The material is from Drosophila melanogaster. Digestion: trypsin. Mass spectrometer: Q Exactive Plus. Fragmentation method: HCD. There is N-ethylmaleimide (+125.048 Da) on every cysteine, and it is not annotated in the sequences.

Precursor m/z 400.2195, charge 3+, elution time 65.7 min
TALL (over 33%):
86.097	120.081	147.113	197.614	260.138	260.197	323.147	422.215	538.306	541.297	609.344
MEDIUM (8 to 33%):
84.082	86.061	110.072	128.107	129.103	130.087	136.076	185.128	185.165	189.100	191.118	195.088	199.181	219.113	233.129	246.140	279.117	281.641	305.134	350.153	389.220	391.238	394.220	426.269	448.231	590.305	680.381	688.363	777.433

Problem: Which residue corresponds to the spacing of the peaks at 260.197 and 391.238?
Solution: Here the gap is 131.041, a match for methionine (M) with its residue mass of 131.040.

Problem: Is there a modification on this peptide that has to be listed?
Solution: Negative.

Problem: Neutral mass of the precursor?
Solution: Taking the proton mass 1.00728 off the m/z and then multiplying by 3 gives 1197.637 Da.

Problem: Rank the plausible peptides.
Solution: GHQVPAAFMIK
Confidence in the match: 0.99
Also possible: -

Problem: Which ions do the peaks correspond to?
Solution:
ion	m/z
b4+	422.215
immonium L/I	86.097
immonium F	120.081
b3+	323.147
y5+	609.344
y4+	538.306
y1+	147.113
y2+	260.197
b5++	260.138
y3+	391.238
b2+	195.088
y6+	680.381
y1-H2O+	129.103
y7++	389.220
b6+	590.305
int AFM	350.153
immonium K-NH3	84.082
y1-NH3+	130.087
int AF	219.113
int FM	279.117
b3-H2O+	305.134
y7+	777.433
immonium H	110.072
a4+	394.220
int AF-CO	191.118